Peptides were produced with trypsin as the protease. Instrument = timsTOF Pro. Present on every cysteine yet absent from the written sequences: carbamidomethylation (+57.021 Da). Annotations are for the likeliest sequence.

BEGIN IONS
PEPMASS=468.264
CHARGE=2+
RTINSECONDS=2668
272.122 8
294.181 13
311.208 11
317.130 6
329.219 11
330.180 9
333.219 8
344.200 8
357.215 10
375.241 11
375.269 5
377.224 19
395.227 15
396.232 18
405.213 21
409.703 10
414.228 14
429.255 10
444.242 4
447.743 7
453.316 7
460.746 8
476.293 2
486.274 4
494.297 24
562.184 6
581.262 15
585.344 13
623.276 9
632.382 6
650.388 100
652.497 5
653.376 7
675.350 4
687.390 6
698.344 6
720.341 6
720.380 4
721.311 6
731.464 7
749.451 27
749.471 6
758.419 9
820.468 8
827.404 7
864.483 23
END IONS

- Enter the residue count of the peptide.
  9 residues.

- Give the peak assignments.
  int DVG 272.12
y2+ 294.18
int GVVT 357.22
y3+ 395.23
y4+ 494.30
y6-H2O+ 632.38
y6+ 650.39
y7+ 749.45
y8+ 864.48

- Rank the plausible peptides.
  ADVGVVTFK (high)

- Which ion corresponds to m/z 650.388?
  The peak at m/z 650.388 belongs to y6+, i.e. the last 6 residues (GVVTFK), charge 1+.